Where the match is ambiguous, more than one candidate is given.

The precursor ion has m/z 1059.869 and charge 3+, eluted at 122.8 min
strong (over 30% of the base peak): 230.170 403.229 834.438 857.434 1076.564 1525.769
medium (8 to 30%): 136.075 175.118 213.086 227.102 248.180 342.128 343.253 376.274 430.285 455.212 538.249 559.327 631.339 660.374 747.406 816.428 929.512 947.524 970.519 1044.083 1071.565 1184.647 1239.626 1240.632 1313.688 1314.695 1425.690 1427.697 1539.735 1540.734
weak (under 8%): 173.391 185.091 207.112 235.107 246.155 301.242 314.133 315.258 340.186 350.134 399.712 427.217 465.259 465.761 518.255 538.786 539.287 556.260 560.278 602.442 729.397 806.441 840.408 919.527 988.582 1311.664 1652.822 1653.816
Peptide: (tmt)-LSETSSIEYADNIPDELTIPEIDVER
Confidence: 0.99
Alternative assignments: none in contention
PTMs: a TMT 6/10/11-plex tag on the N-terminus | Calculated mass: 3176.5815 Da | Matched intensity: 86% | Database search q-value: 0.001 | Neutral mass: 3176.585 Da
Fragment assignments:
857.434: y7
1076.564: b8
230.170: whole tag
1525.769: y13
834.438: b6
403.229: y3
342.128: int. PDE
136.075: imm. Y
816.428: b6-H2O
947.524: b7
213.086: int. PD
175.118: y1
1071.565: y9
455.212: int. IPDE
747.406: b5
1540.734: b12 13C
970.519: y8
559.327: b3
1539.735: b12
631.339: y5
1240.632: b9 13C
929.512: b7-H2O
1425.690: b11
343.253: b1
1239.626: b9
430.285: b2
660.374: b4
227.102: int. PE
1314.695: y11 13C
1184.647: y10
1313.688: y11
919.527: a7
350.134: int. YAD
729.397: b5-H2O
840.408: y7-NH3
556.260: int. PDELT
185.091: int. PD-CO
518.255: y4
1653.816: b13 13C
806.441: a6
315.258: a1
235.107: int. YA
207.112: int. YA-CO
1652.822: b13
340.186: int. IPE

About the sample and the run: In terms of species, the sample is from Drosophila melanogaster. Conditions of this sample: run type: fraction series; strain: w1118; material: thorax (skeletal muscle), male; mixed conditions: age 1 week and 8 weeks; fraction: 3. Proteolysis: trypsin. Instrument: Orbitrap Fusion (fragmentation by HCD).